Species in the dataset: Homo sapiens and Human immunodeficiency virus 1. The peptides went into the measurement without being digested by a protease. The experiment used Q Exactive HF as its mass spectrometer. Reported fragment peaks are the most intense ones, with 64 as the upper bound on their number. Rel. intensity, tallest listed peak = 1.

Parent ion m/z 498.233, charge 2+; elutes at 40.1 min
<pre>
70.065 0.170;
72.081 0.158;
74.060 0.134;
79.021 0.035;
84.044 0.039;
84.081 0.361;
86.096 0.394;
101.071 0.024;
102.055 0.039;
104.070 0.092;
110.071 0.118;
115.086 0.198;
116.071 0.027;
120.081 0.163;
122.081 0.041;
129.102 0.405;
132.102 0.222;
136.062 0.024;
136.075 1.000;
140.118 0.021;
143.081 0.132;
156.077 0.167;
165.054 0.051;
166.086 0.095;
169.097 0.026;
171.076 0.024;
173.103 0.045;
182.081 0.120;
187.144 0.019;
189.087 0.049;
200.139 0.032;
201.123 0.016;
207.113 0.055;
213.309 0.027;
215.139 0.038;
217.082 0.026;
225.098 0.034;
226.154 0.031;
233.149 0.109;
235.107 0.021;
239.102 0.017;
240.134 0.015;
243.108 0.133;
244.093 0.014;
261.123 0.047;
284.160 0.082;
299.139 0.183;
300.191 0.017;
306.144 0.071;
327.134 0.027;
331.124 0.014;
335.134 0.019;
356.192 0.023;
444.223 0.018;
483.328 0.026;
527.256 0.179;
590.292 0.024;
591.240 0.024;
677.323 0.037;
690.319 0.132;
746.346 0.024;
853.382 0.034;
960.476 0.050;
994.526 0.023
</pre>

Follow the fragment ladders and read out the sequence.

For precursor m/z 498.233 and charge 2+: neutral mass 994.451 Da.

The y-ion series, read from the C-terminus, with a start of 19.018 (water plus a proton):
y1 156.077: +137.059 = H
y2 243.108: +87.031 = S
y3 356.192: +113.084 = L/I
y5 527.256: +171.064 = a gap (could be G + N, in either order)
y6 690.319: +163.063 = Y
y7 853.382: +163.063 = Y
From the last y ion to the whole peptide (MH+): 142.08 = tentatively A + A

b fragments, read from the N-terminus, starting with one proton (1.007):
b2 143.081: +142.074 = tentatively A + A
b3 306.144: +163.063 = Y

From these steps alone: [142.074]YY[171.064]LSH. Each L may be isoleucine.

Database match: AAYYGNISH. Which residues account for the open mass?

- AA: calculated 142.074, observed 142.074
- GN: calculated 171.064, observed 171.064
The peptide's calculated mass is 994.451 Da.

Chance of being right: 99%
Explained peaks:
mz,ion
136.075,immonium Y
86.096,immonium L/I
115.086,a2
299.139,int. YY-CO
527.256,y5
156.077,y1
243.108,y2
690.319,y6
143.081,b2
110.071,immonium H
306.144,b3
207.113,int. AY-CO
853.382,y7
225.098,y2-H2O
327.134,int. YY
356.192,y3
235.107,int. AY
335.134,int. YGN
201.123,int. IS